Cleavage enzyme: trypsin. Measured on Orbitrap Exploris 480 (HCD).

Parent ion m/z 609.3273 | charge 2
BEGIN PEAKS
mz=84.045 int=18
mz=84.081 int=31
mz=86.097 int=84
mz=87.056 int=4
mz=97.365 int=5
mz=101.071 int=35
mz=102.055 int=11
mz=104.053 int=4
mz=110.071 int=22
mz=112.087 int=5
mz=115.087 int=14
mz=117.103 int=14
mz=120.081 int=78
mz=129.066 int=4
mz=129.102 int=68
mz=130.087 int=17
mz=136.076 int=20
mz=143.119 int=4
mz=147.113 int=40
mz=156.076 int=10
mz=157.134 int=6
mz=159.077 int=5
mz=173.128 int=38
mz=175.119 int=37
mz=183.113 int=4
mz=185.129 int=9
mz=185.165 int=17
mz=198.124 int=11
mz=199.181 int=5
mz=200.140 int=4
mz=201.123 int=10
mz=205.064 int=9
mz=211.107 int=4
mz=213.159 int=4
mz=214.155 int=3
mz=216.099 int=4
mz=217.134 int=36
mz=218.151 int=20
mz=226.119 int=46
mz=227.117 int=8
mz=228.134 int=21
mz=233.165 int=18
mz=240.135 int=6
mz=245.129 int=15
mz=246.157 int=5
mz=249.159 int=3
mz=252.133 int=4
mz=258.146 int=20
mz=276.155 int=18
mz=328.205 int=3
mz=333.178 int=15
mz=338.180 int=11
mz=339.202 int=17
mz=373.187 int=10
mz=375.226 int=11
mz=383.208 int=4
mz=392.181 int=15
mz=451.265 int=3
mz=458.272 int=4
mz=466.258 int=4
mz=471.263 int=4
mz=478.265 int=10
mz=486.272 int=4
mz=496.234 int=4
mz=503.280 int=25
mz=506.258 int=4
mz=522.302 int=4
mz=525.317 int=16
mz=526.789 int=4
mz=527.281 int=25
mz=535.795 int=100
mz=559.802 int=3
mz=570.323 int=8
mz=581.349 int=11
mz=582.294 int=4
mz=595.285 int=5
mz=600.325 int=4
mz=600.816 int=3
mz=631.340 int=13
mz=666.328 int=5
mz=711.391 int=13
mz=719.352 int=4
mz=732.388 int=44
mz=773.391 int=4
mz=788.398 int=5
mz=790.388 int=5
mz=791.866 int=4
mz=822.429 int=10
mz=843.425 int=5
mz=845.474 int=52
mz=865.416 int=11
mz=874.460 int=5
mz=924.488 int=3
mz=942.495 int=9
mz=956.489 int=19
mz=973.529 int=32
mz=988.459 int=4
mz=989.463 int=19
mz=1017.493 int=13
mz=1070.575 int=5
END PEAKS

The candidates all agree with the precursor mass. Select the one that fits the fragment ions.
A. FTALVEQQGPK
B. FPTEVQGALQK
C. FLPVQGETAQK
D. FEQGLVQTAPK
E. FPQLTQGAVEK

(E)
Matched b and y ions per candidate: 3 for A, 5 for B, 3 for C, 3 for D and 15 for E.

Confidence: 0.99
Explained peaks: [(84.045, "E-H2O immonium"), (84.081, "K-NH3 immonium"), (86.097, "L/I immonium"), (101.071, "Q immonium"), (102.055, "E immonium"), (120.081, "F immonium"), (129.066, "internal-GA"), (129.102, "y1-H2O"), (130.087, "y1-NH3"), (147.113, "y1"), (198.124, "internal-PQ-CO"), (217.134, "a2"), (226.119, "internal-PQ"), (227.117, "b2-H2O"), (228.134, "internal-GAV"), (245.129, "b2"), (258.146, "y2-H2O"), (276.155, "y2"), (339.202, "internal-PQL"), (373.187, "b3"), (375.226, "y3"), (458.272, "a4"), (478.265, "y9-H2O++"), (486.272, "b4"), (503.280, "y5"), (526.789, "y10-H2O++"), (527.281, "y10-NH3++"), (535.795, "y10++"), (600.325, "precursor-H2O++"), (600.816, "precursor-NH3++"), (631.340, "y6"), (732.388, "y7"), (843.425, "b8"), (845.474, "y8"), (924.488, "b9-H2O"), (942.495, "b9"), (973.529, "y9"), (1070.575, "y10")]